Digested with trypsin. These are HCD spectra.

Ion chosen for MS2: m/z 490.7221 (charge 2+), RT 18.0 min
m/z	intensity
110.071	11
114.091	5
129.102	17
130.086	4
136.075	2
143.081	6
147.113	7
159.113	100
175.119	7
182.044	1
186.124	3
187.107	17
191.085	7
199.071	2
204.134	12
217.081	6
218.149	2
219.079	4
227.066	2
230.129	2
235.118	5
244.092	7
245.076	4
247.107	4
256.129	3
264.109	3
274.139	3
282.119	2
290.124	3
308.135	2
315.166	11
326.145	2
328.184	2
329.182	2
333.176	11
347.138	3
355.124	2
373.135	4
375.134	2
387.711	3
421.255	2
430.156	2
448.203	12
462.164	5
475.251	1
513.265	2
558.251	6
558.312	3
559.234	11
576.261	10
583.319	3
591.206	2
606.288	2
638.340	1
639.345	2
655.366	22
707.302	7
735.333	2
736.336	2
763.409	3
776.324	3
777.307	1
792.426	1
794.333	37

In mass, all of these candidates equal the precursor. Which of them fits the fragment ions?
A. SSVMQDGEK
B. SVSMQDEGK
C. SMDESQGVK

B, that is, SVSMQDEGK. b and y ions matched in the spectrum: 6 for A, 10 for B and 2 for C.

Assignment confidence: 99%
Identified fragments: 159.113 (a(2)); 794.333 (y(7)); 129.102 (y(1)-H2O); 187.107 (b(2)); 448.203 (y(4)); 204.134 (y(2)); 559.234 (y(5)-NH3); 315.166 (y(3)-H2O); 333.176 (y(3)); 576.261 (y(5)); 191.085 (int SM-CO); 147.113 (y(1)); 707.302 (y(6)); 244.092 (int QD); 217.081 (int DE-CO); 558.251 (y(5)-H2O); 462.164 (int SMQD); 130.086 (y(1)-NH3); 245.076 (int DE); 373.135 (int QDE); 219.079 (int SM); 274.139 (b(3)); 256.129 (b(3)-H2O); 347.138 (int SMQ); 186.124 (y(2)-H2O); 776.324 (y(7)-H2O); 227.066 (int DE-H2O); 355.124 (int QDE-H2O); 375.134 (int MQD); 430.156 (int QDEG); 777.307 (b(7))